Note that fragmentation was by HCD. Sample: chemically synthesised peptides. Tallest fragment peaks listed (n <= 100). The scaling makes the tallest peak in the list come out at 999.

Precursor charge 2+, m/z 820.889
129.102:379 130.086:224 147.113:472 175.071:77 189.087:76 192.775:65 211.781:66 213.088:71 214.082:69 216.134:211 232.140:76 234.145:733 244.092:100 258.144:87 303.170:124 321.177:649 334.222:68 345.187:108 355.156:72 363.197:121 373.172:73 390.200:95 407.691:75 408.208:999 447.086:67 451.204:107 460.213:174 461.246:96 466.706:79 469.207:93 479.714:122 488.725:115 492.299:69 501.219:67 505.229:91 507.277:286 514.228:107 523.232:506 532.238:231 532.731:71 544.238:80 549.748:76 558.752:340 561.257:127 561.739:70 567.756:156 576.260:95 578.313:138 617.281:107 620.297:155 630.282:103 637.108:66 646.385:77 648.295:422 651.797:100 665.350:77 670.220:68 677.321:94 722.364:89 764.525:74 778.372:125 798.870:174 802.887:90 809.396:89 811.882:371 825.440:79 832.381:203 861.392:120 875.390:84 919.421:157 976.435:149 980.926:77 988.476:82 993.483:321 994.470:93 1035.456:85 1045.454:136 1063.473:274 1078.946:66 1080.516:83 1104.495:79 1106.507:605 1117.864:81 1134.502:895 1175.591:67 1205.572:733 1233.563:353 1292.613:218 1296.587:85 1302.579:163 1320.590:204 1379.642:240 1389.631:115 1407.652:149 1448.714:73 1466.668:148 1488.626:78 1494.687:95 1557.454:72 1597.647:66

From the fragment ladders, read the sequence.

The precursor at m/z 820.889 with charge 2+ has a neutral mass of 1639.763 Da.

y ions, from the C-terminus, starting at water plus a proton (19.018):
y1 147.113: +128.095 = K
y2 234.145: +87.032 = S
y3 321.177: +87.032 = S
y4 408.208: +87.031 = S
y5 507.277: +99.069 = V
y6 578.313: +71.036 = A
y7 665.350: +87.037 = S
y8 722.364: +57.014 = G
y9 809.396: +87.032 = S
y11 993.483: +184.087 = a gap (could be P + S, in either order)
y12 1080.516: +87.033 = S
y14 1296.587: +216.071 = a gap (could be D + T, or E + S, in either order)
Gap from the last y ion to MH+: 344.18 = a stretch of undetermined residues

b fragments, read from the N-terminus, starting with one proton (1.007):
b2 189.087: +188.080 = a gap (could be G + M, or S + T, in either order)
b3 345.187: +156.100 = R
b4 460.213: +115.026 = D
b5 561.257: +101.044 = T
b6 648.295: +87.038 = S
b8 832.381: +184.086 = a gap (could be P + S, in either order)
b9 919.421: +87.040 = S
b10 976.435: +57.014 = G
b11 1063.473: +87.038 = S
b12 1134.502: +71.029 = A
b13 1233.563: +99.061 = V
b14 1320.590: +87.027 = S
How far from the last b ion to MH+ minus water? 302.17 = a stretch of undetermined residues

The steps fix <gap 188.080>RDTS<gap 184.086>SGSAVSSSK, where a mass stands for residues that they leave open.

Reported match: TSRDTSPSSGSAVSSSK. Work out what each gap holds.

TS weighs 188.080, for the gap of 188.080.
PS weighs 184.085, for the gap of 184.086.
The whole peptide comes to 1639.765 Da, against 1639.763 measured.

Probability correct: 99%
Annotated peaks:
| m/z | ion |
|---|---|
| 147.113 | y1 |
| 234.145 | y2 |
| 321.177 | y3 |
| 408.208 | y4 |
| 507.277 | y5 |
| 578.313 | y6 |
| 665.350 | y7 |
| 722.364 | y8 |
| 809.396 | y9 |
| 993.483 | y11 |
| 1080.516 | y12 |
| 1296.587 | y14 |
| 189.087 | b2 |
| 345.187 | b3 |
| 460.213 | b4 |
| 561.257 | b5 |
| 648.295 | b6 |
| 832.381 | b8 |
| 919.421 | b9 |
| 976.435 | b10 |
| 488.725 | b10(2+) |
| 1063.473 | b11 |
| 532.238 | b11(2+) |
| 1134.502 | b12 |
| 567.756 | b12(2+) |
| 1233.563 | b13 |
| 617.281 | b13(2+) |
| 1320.590 | b14 |
| 1407.652 | b15 |
| 1494.687 | b16 |
| 129.102 | y1-H2O |
| 130.086 | y1-NH3 |
| 216.134 | y2-H2O |
| 303.170 | y3-H2O |
| 390.200 | y4-H2O |
| 544.238 | b5-NH3 |
| 630.282 | b6-H2O |
| 407.691 | b8-H2O(2+) |
| 451.204 | b9-H2O(2+) |
| 479.714 | b10-H2O(2+) |
| 1045.454 | b11-H2O |
| 523.232 | b11-H2O(2+) |
| 558.752 | b12-H2O(2+) |
| 1302.579 | b14-H2O |
| 651.797 | b14-H2O(2+) |
| 1389.631 | b15-H2O |
| 620.297 | a6 |
| 1106.507 | a12 |
| 1205.572 | a13 |
| 1292.613 | a14 |
| 1379.642 | a15 |
| 1466.668 | a16 |
| 811.882 | precursor-H2O(2+) |
| 175.071 | internal-SS |
| 258.144 | internal-SAV |
| 373.172 | internal-TSPS |